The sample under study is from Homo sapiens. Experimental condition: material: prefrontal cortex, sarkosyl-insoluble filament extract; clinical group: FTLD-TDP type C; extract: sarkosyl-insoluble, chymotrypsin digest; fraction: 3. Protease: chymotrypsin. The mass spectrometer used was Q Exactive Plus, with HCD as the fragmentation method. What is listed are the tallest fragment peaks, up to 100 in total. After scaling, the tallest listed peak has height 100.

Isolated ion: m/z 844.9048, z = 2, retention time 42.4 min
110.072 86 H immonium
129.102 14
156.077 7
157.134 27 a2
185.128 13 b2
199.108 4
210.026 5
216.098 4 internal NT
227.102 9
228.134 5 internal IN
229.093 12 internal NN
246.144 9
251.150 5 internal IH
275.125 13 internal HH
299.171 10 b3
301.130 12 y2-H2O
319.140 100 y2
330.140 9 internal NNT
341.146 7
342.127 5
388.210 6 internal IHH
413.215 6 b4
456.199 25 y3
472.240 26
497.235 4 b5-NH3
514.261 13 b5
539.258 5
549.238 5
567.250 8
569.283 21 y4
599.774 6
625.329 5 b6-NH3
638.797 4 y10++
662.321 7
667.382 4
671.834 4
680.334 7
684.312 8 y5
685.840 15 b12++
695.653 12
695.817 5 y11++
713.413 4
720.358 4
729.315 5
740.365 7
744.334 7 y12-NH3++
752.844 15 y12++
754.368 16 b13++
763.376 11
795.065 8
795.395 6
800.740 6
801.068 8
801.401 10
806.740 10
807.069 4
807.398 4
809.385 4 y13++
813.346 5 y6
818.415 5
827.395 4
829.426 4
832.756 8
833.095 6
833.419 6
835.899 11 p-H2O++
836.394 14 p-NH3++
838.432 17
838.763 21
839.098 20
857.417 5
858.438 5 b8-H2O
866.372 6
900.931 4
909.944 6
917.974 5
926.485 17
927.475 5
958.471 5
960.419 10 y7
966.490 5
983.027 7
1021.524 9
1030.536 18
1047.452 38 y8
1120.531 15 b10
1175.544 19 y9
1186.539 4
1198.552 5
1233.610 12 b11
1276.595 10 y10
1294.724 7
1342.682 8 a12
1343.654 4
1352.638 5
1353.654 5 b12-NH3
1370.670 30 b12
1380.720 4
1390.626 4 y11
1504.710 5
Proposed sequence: AINNTKSFEDIHHY (99%)
Molecular formula: C75H109N21O24
Precursor mass error: -0.2 ppm
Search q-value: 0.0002
Observed mass: 1687.795 Da